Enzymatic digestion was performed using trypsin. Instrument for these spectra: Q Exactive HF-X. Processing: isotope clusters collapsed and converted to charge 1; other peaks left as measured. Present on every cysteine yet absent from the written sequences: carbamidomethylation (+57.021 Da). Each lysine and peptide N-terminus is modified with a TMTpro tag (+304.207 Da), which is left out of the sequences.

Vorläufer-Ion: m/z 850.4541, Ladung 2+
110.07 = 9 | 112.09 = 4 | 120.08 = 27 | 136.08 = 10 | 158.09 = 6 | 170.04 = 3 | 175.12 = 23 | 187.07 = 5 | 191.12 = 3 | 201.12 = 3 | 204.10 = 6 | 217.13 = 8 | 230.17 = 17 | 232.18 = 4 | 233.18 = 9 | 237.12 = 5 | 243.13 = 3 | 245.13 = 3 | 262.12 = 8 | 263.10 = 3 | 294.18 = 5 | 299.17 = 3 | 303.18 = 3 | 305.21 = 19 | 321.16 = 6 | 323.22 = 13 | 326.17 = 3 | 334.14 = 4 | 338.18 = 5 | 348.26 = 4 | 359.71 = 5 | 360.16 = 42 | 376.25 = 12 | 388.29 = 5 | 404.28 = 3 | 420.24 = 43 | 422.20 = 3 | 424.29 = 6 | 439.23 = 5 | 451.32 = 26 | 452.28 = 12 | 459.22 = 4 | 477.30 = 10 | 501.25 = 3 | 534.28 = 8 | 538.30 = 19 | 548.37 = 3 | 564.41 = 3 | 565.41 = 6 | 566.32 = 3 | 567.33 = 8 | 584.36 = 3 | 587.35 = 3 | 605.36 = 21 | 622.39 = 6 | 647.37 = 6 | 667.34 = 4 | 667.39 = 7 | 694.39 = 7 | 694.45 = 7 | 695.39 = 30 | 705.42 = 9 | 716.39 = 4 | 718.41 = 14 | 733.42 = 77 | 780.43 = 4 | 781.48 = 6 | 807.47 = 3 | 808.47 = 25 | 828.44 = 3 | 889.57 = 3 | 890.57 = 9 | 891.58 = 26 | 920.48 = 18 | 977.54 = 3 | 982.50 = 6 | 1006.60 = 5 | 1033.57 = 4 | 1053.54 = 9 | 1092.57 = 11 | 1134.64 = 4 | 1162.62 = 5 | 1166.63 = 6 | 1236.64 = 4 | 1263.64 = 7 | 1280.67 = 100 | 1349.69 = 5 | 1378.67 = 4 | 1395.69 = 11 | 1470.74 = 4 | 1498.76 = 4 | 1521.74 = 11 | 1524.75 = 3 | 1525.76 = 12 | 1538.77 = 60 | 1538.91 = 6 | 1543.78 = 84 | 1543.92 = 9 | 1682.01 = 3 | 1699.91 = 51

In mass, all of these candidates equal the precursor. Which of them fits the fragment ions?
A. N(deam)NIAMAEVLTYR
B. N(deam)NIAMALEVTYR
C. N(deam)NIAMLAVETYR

Candidate B: N(deam)NIAMALEVTYR. Ion matches (b and y): 13 for A, 17 for B and 13 for C.

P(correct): 99%
Explained peaks: 175.12 (y1), 338.18 (y2), 439.23 (y3), 538.30 (y4), 667.34 (y5), 780.43 (y6), 982.50 (y8), 1053.54 (y9), 1166.63 (y10), 1280.67 (y11), 420.24 (b1), 534.28 (b2), 647.37 (b3), 718.41 (b4), 920.48 (b6), 1033.57 (b7), 1162.62 (b8), 158.09 (y1-NH3), 321.16 (y2-NH3), 422.20 (y3-NH3), 1263.64 (y11-NH3), 1699.91 (p), 299.17 (internal NIA), 112.09 (imm R-NH3), 136.08 (imm Y), 305.21 (whole tag)